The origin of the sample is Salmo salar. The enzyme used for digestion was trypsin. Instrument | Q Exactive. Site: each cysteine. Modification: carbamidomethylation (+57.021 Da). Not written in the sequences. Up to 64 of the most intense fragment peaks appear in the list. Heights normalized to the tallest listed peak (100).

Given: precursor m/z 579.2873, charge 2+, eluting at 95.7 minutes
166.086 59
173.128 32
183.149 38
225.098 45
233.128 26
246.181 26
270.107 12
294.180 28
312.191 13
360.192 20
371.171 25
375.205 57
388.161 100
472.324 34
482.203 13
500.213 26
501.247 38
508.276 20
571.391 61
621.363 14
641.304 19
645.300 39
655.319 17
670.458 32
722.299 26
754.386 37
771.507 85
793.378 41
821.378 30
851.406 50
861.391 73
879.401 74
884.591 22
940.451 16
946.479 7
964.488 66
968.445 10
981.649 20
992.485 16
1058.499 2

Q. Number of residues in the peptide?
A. Length: 9 residues.

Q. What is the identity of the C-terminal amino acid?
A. F (phenylalanine).

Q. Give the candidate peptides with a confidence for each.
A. VMREEFSLF (near certain, 98%)

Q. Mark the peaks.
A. y1 (166.086), b5 (645.300), a7 (851.406), b7-H2O (861.391), b7 (879.401), a8 (964.488), b8 (992.485), y8 (1058.499)

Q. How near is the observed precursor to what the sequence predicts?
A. Computed m/z 579.2866, giving +1.2 ppm error.

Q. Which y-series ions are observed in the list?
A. y1 and y8.